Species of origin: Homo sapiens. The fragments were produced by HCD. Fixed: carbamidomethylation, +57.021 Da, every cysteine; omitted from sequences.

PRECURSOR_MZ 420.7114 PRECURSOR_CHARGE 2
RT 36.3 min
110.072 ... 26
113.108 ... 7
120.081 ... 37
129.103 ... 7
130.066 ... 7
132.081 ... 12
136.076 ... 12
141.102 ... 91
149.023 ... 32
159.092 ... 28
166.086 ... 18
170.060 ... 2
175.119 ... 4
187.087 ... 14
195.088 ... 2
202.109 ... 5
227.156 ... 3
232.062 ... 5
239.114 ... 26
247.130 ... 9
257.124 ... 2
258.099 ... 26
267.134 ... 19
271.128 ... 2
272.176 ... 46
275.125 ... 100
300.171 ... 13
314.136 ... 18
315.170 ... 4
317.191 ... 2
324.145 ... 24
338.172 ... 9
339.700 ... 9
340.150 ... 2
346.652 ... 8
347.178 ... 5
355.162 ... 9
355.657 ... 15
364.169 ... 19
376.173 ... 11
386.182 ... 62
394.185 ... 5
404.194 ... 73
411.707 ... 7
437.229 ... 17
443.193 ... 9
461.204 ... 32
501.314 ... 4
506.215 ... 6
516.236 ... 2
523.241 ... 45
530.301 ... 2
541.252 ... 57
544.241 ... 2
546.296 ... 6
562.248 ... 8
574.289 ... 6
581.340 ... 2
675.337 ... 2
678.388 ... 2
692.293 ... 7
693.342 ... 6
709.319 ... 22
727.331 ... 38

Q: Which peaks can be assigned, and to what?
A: 166.086 y1 +F; 267.134 y2 +T; 404.194 y3 +H; 541.252 y4 +H; 271.128 y4(2+); 727.331 y5 +W; 364.169 y5(2+); 300.171 b2 +IW; 437.229 b3 +H; 574.289 b4 +H; 675.337 b5 +T; 338.172 b5(2+); 386.182 y3-H2O; 523.241 y4-H2O; 709.319 y5-H2O; 355.162 y5-H2O(2+); 272.176 a2; 546.296 a4; 411.707 parent-H2O(2+); 239.114 int(HT); 247.130 int(HH-CO); 275.125 int(HH); 324.145 int(WH); 376.173 int(HHT); 461.204 int(WHH); 562.248 int(WHHT); 110.072 Imm-H; 120.081 Imm-F; 159.092 Imm-W

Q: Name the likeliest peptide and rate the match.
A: IWHHTF
Chance of being right: 0.95
Alternative assignments: none

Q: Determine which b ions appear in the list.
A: b2, b3, b4 and b5.

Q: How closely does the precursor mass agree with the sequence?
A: Theoretical m/z = 420.7112, thus error = +0.5 ppm.

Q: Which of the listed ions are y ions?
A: y1, y2, y3, y4 and y5.

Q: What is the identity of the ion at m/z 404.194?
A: The signal at m/z 404.194 corresponds to y3, namely the last 3 residues (HTF), charge 1+.